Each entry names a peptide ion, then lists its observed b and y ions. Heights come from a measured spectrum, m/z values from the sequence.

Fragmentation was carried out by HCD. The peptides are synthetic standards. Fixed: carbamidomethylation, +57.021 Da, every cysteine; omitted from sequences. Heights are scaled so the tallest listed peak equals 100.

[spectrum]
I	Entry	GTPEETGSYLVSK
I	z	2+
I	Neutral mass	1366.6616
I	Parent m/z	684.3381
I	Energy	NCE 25
         m/z    Rel. Int.   assignment
--------------------------------------
     147.113          0.4           y1
     159.076          1.6           b2
     234.145          2.9           y2
     256.129          0.1           b3
     333.213          1.2           y3
     385.172          0.5           b4
     427.735          0.1         y8²⁺
     446.297          0.5           y4
     514.214          1.0           b5
     556.777          0.1        y10²⁺
     605.304        100.0        y11²⁺
     609.361          0.5           y5
     615.262          0.6           b6
     655.827          0.7        y12²⁺
     672.284          0.1           b7
     696.393          0.7           y6
     753.414          3.1           y7
     759.316          0.1           b8
     854.462          4.0           y8
     922.379          0.1           b9
     983.504          4.2           y9
    1035.463          0.1          b10
    1112.547          1.7          y10
    1134.531          0.3          b11
    1209.600          2.8          y11
    1221.563          0.1          b12

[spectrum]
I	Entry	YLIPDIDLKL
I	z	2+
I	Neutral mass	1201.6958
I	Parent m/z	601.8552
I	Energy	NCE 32
         m/z    Rel. Int.   assignment
--------------------------------------
     132.102          1.3           y1
     260.197         10.5           y2
     277.155        100.0           b2
     373.281          9.5           y3
     390.239          2.3           b3
     407.239         14.5         y7²⁺
     463.781          5.0         y8²⁺
     488.308          5.9           y4
     601.392          8.7           y5
     716.419          5.1           y6
     813.472         89.1           y7
     830.429          0.5           b7
     926.556         21.3           y8
    1039.640          2.4           y9

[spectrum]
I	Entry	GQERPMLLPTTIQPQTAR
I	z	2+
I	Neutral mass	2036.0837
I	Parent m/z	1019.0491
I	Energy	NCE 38
         m/z    Rel. Int.   assignment
--------------------------------------
     175.119         62.7           y1
     186.087         37.7           b2
     315.130         15.9           b3
     471.231         83.0           b4
     572.315         31.9           y5
     700.374          9.4           y6
     812.408         19.5           b7
     861.988         29.6        y15²⁺
     914.505          6.1           y8
     925.492         62.5           b8
     926.509         23.8        y16²⁺
    1015.553          6.3           y9
    1112.606        100.0          y10
    1224.641          7.4          b11
    1225.690         32.7          y11
    1337.725         10.6          b12
    1338.774         27.4          y12
    1465.783         19.6          b13
    1566.867         48.2          y14

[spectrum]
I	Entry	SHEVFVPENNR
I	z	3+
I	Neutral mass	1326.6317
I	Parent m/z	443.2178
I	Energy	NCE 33
         m/z    Rel. Int.   assignment
--------------------------------------
     175.119         44.0           y1
     225.098         27.1           b2
     315.154         63.5         y5²⁺
     354.141         30.4           b3
     403.205         25.8           y3
     438.222          4.1         y7²⁺
     453.209         46.8           b4
     463.224          5.0         b8²⁺
     532.247         32.1           y4
     552.278          4.9         y9²⁺
     600.278         46.5           b5
     629.300        100.0           y5
     699.346         10.3           b6

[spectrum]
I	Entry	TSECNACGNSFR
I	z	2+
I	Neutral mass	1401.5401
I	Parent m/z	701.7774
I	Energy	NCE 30
         m/z    Rel. Int.   assignment
--------------------------------------
     175.119         12.4           y1
     189.087         17.2           b2
     318.130          8.2           b3
     322.187         10.5           y2
     409.219         16.7           y3
     478.160          6.2           b4
     523.262          8.3           y4
     543.216         12.7         y9²⁺
     580.284         61.8           y5
     592.203          2.9           b5
     607.737          1.6        y10²⁺
     663.240          8.0           b6
     740.314        100.0           y6
     811.352         65.3           y7
     925.394         69.8           y8
    1085.425         63.1           y9
    1214.468         23.1          y10
    1301.500          4.7          y11

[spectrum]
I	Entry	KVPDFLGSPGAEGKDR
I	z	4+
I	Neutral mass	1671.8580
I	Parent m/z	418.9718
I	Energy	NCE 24
         m/z    Rel. Int.   assignment
--------------------------------------
     175.119          3.4           y1
     220.629          0.1         b4²⁺
     228.171          1.8           b2
     238.135          1.6         y4²⁺
     277.144         10.1         y8³⁺
     290.146          1.0           y2
     294.163          0.3         b5²⁺
     302.656          0.2         y5²⁺
     306.154          1.0         y9³⁺
     325.223          0.2           b3
     338.175          1.2         y6²⁺
     350.705          1.5         b6²⁺
     362.856          1.0        y11³⁺
     366.685          4.6         y7²⁺
     379.216          1.0         b7²⁺
     415.212        100.0         y8²⁺
     418.241          1.0           y3
     422.732          0.5         b8²⁺
     440.250         10.7           b4
     450.221          1.1        y13³⁺
     458.728         10.0         y9²⁺
     475.262          4.9           y4
     482.572          0.7        y14³⁺
     487.239         54.6        y10²⁺
     543.781          4.9        y11²⁺
     587.319         34.0           b5
     604.305          4.3           y5
     675.342          3.6           y6
     700.403          1.0           b6
     732.363          9.1           y7
     757.424          2.6           b7
     829.416          4.0           y8
     844.456          0.3           b8
     973.470          0.2          y10